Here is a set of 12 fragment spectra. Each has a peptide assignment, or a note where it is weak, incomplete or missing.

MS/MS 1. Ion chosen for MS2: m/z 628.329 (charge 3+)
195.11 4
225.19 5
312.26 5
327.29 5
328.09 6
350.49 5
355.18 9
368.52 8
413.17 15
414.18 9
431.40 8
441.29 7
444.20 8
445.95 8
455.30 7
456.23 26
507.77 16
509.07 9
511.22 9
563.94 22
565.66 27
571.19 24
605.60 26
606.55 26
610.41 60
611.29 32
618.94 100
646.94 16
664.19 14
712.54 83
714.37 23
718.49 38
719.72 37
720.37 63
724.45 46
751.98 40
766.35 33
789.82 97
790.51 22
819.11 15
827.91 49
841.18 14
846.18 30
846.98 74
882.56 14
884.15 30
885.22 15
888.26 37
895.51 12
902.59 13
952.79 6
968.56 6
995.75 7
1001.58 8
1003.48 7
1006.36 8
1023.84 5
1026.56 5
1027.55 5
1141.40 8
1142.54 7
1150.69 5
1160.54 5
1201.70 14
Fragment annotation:
355.18 y(3)
456.23 y(4)
565.66 b(10)^2
714.37 b(13)^2
819.11 y(15)-H2O^2
827.91 y(15)^2
882.56 y(8)
888.26 b(8)
995.75 y(9)
1001.58 b(9)
1201.70 b(11)
Match: VEISDESQIEALLTAEK[Label:13C(6)15N(2)]
How sure: 30%
Next best: VEISDESQLEALLTAEK[Label:13C(6)15N(2)] (prob. 30%)
Neutral mass: 1881.965 Da

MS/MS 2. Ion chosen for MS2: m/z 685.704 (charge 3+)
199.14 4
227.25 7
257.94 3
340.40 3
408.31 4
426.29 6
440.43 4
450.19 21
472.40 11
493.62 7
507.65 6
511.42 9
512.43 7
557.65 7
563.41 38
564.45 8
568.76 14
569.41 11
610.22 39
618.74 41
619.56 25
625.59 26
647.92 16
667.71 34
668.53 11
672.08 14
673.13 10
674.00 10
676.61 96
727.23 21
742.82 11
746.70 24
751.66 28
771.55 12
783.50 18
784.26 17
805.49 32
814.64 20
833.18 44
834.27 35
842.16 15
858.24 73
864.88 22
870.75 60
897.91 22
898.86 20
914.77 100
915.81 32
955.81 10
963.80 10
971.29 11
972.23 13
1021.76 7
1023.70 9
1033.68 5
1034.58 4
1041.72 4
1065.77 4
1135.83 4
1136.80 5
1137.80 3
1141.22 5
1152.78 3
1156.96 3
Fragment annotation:
199.14 a(2)
227.25 b(2)
340.40 b(3)
450.19 y(3)
511.42 b(9)^2
563.41 y(4)
564.45 y(4) M+1
568.76 b(10)^2
610.22 y(15)^3
625.59 b(11)^2
647.92 y(16)^3
676.61 y(5)
746.70 b(13)^2
751.66 a(7)
805.49 y(6)
814.64 y(13)^2
858.24 y(14)^2
914.77 y(15)^2
971.29 y(16)^2
1021.76 b(9)
1033.68 y(8)
1034.58 y(8) M+1
1136.80 b(10)
1137.80 b(10) M+1
Match: ILISSHKLEDIELIC[Carbamidomethyl]DR picked at isotope +1
How sure: 99%
Chemical formula: C89H152N24O29S
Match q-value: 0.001
Neutral mass: 2054.090 Da (M+1 peak)

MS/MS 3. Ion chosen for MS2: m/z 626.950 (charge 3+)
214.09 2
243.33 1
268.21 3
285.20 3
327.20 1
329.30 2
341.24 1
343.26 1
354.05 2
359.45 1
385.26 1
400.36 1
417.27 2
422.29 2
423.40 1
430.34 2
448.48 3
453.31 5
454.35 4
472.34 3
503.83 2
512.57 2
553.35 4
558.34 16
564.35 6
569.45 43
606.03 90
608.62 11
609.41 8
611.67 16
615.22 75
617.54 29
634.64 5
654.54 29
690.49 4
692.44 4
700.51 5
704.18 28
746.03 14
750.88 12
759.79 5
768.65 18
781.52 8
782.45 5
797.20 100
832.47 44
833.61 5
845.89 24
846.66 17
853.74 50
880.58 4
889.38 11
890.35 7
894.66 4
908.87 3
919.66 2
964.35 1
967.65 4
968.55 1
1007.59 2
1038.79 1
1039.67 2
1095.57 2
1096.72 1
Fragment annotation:
472.34 y(4)
553.35 y(9)^2
700.51 y(11)^2
704.18 b(11)^2
750.88 y(12)^2
759.79 b(12)-H2O^2
768.65 b(12)^2
832.47 y(13)^2
Match: [Carbamidomethyl]-GTYTMYFDHYAEVPK
How sure: 35%
Neutral mass: 1877.828 Da

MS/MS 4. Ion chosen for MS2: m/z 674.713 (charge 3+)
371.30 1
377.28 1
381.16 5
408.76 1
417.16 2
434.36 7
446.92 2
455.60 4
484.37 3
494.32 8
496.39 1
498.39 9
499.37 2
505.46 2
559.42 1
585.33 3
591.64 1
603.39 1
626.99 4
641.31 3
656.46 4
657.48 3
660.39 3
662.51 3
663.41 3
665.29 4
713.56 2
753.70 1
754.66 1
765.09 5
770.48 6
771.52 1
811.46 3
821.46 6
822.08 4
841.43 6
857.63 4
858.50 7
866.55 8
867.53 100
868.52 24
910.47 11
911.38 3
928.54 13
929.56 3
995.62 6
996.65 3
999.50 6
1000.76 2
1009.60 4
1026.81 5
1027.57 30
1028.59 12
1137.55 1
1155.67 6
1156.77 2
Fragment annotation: nothing assigned
Match: no confident match
Neutral mass: 2021.117 Da

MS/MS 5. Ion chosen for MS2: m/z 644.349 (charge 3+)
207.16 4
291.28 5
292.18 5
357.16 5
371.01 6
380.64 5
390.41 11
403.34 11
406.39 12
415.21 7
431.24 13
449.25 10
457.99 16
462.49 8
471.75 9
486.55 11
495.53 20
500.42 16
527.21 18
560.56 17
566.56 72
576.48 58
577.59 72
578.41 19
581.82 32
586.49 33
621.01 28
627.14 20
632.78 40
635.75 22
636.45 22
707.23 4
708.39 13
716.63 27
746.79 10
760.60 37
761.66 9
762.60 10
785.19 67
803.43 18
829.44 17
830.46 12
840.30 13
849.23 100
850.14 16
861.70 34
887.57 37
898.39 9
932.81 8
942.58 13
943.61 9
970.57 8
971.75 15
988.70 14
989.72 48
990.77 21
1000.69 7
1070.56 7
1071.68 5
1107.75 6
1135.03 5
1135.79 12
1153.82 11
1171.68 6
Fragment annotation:
207.16 a(2)
291.28 y(2)
292.18 b(3)
390.41 y(3)
415.21 b(8)^2
457.99 y(9)-H2O^2
471.75 b(9)^2
486.55 y(10)-H2O^2
495.53 y(10)^2
500.42 b(10)^2 or b(5)
566.56 y(17)^3
576.48 y(5)
577.59 b(12)-H2O^2
586.49 b(12)^2
621.01 y(18)^3
707.23 b(15)^2
716.63 y(14)^2
760.60 y(7)
761.66 y(7) M+1
762.60 b(16)-H2O^2
785.19 y(15)^2
829.44 b(8)
849.23 y(17)^2
861.70 y(8)
932.81 y(9)
942.58 b(9)
943.61 b(9) M+1
989.72 y(10)
990.77 y(10) M+1
1070.56 b(11)
1071.68 b(11) M+1
1171.68 b(12)
Match: AYGAHNNTLGATLAGEVK[Label:13C(6)15N(2)]K[Label:13C(6)15N(2)]
How sure: 99%
Chemical formula: C71[13C]12H135N21[15N]4O27
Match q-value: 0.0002
Neutral mass: 1930.025 Da

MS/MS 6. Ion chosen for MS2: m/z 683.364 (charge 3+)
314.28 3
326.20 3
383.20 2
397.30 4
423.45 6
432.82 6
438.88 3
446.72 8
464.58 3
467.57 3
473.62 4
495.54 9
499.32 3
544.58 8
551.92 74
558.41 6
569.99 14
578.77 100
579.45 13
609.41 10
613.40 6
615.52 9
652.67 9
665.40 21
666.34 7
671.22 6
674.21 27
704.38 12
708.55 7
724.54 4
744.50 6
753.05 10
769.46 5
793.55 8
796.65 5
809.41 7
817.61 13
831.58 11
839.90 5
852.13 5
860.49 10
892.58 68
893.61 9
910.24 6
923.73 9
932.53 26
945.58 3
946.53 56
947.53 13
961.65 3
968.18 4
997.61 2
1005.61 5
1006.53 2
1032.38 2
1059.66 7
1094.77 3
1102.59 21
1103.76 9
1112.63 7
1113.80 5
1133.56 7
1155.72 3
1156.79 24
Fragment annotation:
314.28 b(3)
397.30 b(7)^2
446.72 b(8)^2
495.54 b(9)^2
544.58 y(4)
551.92 b(10)^2
569.99 y(10)-H2O^2
578.77 y(10)^2
609.41 b(11)^2
615.52 y(5)
665.40 b(6)
666.34 b(6) M+1
744.50 y(6)
753.05 b(14)^2
793.55 b(7)
831.58 y(7)
892.58 b(8)
893.61 b(8) M+1
923.73 y(16)-H2O^2
932.53 y(16)^2
946.53 y(8)
968.18 y(17)^2
1059.66 y(9)
1102.59 b(10)
1103.76 b(10) M+1
1156.79 y(10)
Match: LAEIHTQVPIDSEALFEK[Label:13C(6)15N(2)]
How sure: 99%
Chemical formula: C86[13C]6H146N20[15N]2O30
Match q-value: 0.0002
Neutral mass: 2047.070 Da

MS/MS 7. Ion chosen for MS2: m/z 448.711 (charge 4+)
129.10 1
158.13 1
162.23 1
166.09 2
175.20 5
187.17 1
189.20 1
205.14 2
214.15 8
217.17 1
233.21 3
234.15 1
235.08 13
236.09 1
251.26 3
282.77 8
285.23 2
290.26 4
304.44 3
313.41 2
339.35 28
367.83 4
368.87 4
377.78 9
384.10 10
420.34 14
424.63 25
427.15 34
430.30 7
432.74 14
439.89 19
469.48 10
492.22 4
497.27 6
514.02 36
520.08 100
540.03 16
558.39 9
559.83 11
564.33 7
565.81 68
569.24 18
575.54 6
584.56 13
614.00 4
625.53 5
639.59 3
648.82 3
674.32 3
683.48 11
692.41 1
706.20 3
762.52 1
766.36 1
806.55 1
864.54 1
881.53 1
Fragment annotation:
175.20 y(1)
214.15 y(3)^2
235.08 b(2)
282.77 y(4)^2
290.26 y(2)
339.35 y(5)^2
377.78 b(6)^2
427.15 y(3)
432.74 y(10)^3
469.48 y(7)^2
497.27 b(4)
514.02 y(12)-H2O^3
520.08 y(8)^2 or y(12)^3
540.03 b(13)^3
558.39 b(9)^2
559.83 y(13)-H2O^3
564.33 y(4)
565.81 y(13)^3
584.56 y(9)^2
674.32 b(11)-H2O^2
683.48 b(11)^2
Match: PHFDKETMEIHHDR
How sure: 99%
Chemical formula: C77H114N24O24S
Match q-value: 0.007
Neutral mass: 1790.815 Da

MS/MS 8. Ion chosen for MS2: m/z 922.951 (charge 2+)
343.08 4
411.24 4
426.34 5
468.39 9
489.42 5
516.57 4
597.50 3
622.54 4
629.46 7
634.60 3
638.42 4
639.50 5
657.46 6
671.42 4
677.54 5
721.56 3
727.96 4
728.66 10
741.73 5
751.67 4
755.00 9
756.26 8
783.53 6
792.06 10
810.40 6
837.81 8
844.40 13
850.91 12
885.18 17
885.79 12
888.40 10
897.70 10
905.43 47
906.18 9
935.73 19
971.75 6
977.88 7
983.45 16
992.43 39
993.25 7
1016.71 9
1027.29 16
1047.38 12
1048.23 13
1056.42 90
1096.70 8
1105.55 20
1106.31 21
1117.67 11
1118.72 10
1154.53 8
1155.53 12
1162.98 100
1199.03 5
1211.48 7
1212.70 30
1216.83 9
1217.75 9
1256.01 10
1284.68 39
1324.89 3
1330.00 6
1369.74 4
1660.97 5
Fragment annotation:
516.57 b(5)
728.66 b(7)
844.40 y(7)
885.79 y(16)-H2O^2
1016.71 y(9)
1117.67 y(10)
1216.83 b(12) or y(11)
1660.97 b(16)
Match: GMDIVIVTTANTDEEAR[Label:13C(6)15N(4)]
How sure: 30%
Neutral mass: 1843.887 Da

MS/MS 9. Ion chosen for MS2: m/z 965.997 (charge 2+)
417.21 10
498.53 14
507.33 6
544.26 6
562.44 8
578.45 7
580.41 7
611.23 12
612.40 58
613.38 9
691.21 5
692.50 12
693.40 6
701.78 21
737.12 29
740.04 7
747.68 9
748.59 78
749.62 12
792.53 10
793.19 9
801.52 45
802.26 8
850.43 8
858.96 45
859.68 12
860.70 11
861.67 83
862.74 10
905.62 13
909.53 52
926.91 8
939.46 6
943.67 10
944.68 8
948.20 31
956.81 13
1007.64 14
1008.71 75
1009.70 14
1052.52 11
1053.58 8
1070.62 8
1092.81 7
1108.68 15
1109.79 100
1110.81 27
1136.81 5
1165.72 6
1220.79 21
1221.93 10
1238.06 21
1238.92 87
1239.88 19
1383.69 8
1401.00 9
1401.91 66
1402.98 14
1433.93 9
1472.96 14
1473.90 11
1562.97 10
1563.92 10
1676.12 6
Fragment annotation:
498.53 y(4)
612.40 y(5)
613.38 y(5) M+1
692.50 y(11)-H2O^2
693.40 b(6)
701.78 y(11)^2
737.12 y(12)^2
748.59 y(6)
749.62 y(6) M+1
792.53 y(13)-H2O^2
801.52 y(13)^2
858.96 y(14)^2
861.67 y(7)
862.74 y(7) M+1
905.62 b(8)-H2O
909.53 y(15)^2
1008.71 y(8)
1009.70 y(8) M+1
1052.52 b(9)-H2O
1053.58 b(9)-H2O M+1
1070.62 b(9)
1092.81 y(9)-NH3
1109.79 y(9)
1110.81 y(9) M+1
1165.72 b(10)-H2O
1220.79 y(10)-H2O
1221.93 y(10)-H2O M+1
1238.92 y(10)
1239.88 y(10) M+1
1401.91 y(11)
1402.98 y(11) M+1
1433.93 b(12)
1472.96 y(12)
1473.90 y(12) M+1
1562.97 b(13)
1563.92 b(13) M+1
1676.12 b(14)
Match: ITDEAYETFLK[Label:13C(6)15N(2)]NEIAR[Label:13C(6)15N(4)]
How sure: 99%
Chemical formula: C73[13C]12H133N15[15N]6O29
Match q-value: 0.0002
Neutral mass: 1929.979 Da

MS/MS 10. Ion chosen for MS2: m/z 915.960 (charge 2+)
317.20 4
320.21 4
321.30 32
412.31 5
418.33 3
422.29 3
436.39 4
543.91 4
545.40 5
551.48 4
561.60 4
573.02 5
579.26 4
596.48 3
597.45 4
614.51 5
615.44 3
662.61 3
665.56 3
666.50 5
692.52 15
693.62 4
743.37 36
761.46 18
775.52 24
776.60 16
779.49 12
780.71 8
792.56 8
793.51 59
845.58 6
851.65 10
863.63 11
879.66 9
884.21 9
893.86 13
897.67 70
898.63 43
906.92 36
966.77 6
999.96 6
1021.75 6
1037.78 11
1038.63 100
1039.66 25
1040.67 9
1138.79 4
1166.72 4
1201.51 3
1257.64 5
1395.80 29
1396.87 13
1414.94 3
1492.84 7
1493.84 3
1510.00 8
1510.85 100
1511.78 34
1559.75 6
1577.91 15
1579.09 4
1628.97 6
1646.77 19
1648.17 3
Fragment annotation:
321.30 y(2)
418.33 y(3)-H2O
436.39 y(3)
551.48 y(4)
775.52 b(7)-NH3 or y(6)-H2O
792.56 b(7)
793.51 y(6)
863.63 y(14)-H2O^2
906.92 prec-H2O^2
1038.63 b(9)
1166.72 b(10)
1395.80 b(12)
1396.87 b(12) M+1
1492.84 b(13)-H2O
1510.85 b(13)
1511.78 b(13) M+1
1577.91 y(13)
1579.09 y(13) M+1
1628.97 b(14)-H2O
1646.77 b(14)
Match: SR[Label:13C(6)15N(4)]PQTIVMDQNDDK[Label:13C(6)15N(2)]R[Label:13C(6)15N(4)]
How sure: 99%
Chemical formula: C54[13C]18H123N15[15N]10O27S
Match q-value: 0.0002
Neutral mass: 1829.905 Da

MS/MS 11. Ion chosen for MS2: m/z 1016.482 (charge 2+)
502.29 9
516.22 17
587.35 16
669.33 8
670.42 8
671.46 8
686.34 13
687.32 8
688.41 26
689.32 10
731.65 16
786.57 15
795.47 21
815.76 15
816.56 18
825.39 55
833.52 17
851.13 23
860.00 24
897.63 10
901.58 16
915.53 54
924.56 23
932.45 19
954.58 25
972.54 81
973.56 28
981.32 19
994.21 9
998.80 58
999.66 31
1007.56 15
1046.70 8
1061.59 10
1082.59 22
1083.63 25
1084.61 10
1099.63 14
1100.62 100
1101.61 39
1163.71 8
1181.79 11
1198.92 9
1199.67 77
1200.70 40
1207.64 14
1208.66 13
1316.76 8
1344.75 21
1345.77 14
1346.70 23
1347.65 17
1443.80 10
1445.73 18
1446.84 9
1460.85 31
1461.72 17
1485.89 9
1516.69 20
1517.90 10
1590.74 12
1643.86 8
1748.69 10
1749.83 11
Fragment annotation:
516.22 y(4)
587.35 y(5)
669.33 b(6)-NH3
670.42 y(6)-H2O
671.46 y(6)-NH3
686.34 b(6)
688.41 y(6)
689.32 y(6) M+1
795.47 y(13)^2
825.39 y(7)
833.52 b(7)
851.13 y(14)-H2O^2
860.00 y(14)^2
915.53 y(15)-H2O^2 or b(8)-NH3
924.56 y(15)^2
932.45 b(8)
972.54 y(8)
973.56 y(8) M+1
981.32 y(16)^2
1007.56 prec-H2O^2
1082.59 y(9)-H2O
1100.62 y(9)
1101.61 y(9) M+1
1199.67 y(10)
1200.70 y(10) M+1
1207.64 b(10)
1208.66 b(10) M+1
1344.75 b(11)
1345.77 b(11) M+1
1346.70 y(11)
1347.65 y(11) M+1
1445.73 b(12)
1446.84 b(12) M+1
1460.85 y(12)
1461.72 y(12) M+1
1516.69 b(13)
Match: ALEEENFVQFHTATMEK[Label:13C(6)15N(2)]
How sure: 99%
Chemical formula: C83[13C]6H134N20[15N]2O30S
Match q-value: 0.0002
Neutral mass: 2030.949 Da

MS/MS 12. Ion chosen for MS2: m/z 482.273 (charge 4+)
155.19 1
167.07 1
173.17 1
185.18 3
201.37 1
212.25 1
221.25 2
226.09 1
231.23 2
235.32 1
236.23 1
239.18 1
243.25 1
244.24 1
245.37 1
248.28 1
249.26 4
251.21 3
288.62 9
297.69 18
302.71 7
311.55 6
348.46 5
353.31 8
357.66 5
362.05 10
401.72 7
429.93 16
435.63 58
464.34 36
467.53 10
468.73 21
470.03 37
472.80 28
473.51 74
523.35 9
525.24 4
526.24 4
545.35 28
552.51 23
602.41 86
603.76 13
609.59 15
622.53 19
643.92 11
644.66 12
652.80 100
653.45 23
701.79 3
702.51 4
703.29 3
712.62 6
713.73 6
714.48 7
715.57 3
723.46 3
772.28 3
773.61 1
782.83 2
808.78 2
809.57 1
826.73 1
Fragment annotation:
435.63 y(11)^3
523.35 b(5)
545.35 y(9)^2
602.41 y(10)^2
622.53 b(6)
643.92 y(11)-H2O^2
652.80 y(11)^2
702.51 y(12)^2
723.46 b(7)
Match: VK[Label:13C(6)15N(2)]EASVTNDTLNNQIK[Label:13C(6)15N(2)]K[Label:13C(6)15N(2)]
How sure: 85%
Chemical formula: C62[13C]18H140N18[15N]6O29
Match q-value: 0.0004
Neutral mass: 1925.063 Da

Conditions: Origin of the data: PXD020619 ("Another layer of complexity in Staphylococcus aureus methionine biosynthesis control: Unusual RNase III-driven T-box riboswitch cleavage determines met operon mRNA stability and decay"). The sample was prepared from Staphylococcus aureus subsp. aureus str. Newman. The proteins underwent trypsin digestion. MS2 resolution: low (0.5 m/z tolerance).